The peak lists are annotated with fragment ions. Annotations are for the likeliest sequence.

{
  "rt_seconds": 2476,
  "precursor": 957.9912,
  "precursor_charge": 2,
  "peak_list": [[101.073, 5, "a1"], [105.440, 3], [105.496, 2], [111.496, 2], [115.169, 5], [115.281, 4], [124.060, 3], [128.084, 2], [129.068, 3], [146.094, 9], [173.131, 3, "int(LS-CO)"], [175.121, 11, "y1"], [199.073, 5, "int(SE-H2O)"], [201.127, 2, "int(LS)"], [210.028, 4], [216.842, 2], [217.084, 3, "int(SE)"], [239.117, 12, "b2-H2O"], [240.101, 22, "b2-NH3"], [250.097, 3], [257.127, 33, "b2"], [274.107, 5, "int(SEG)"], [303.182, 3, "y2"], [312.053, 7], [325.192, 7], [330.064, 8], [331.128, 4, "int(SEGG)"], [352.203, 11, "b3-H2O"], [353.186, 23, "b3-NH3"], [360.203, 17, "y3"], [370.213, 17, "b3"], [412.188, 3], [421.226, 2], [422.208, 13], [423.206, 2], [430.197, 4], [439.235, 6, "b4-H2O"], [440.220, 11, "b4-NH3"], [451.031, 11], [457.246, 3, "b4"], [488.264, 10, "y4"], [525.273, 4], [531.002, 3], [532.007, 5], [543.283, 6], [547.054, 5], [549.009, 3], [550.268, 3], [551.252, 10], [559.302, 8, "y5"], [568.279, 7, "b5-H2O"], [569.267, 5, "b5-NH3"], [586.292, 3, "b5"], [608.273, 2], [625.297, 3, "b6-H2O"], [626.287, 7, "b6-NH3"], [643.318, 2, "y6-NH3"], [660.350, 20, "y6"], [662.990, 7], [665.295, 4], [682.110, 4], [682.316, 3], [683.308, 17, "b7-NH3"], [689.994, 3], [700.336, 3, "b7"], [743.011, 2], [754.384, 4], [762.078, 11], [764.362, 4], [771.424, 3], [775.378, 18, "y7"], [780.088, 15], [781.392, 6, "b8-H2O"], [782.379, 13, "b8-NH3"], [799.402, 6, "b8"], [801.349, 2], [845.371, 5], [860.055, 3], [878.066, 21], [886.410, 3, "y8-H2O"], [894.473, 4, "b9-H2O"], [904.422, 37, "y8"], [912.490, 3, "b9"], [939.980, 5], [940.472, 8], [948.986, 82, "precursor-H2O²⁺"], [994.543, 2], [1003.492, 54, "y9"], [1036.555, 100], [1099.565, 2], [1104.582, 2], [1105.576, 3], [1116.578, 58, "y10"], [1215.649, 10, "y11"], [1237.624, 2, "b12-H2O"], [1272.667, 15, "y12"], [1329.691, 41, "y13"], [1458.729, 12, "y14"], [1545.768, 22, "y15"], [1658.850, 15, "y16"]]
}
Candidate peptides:
* QQLSEGGVIVEDTAQGQR	99%
PTMs: none; Matched intensity: 66%; From protein: Cysteine--tRNA ligase (cysS, A0AB35FZW8); Taxon: Leuconostoc gelidum

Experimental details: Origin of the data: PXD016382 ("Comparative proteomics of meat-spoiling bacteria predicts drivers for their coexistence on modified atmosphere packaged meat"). Conditions of this sample: material: bacterial cells; medium: meat simulation medium; time: exponential growth phase. The digest was prepared with trypsin. Note that the data were acquired on Q Exactive HF-X with HCD fragmentation.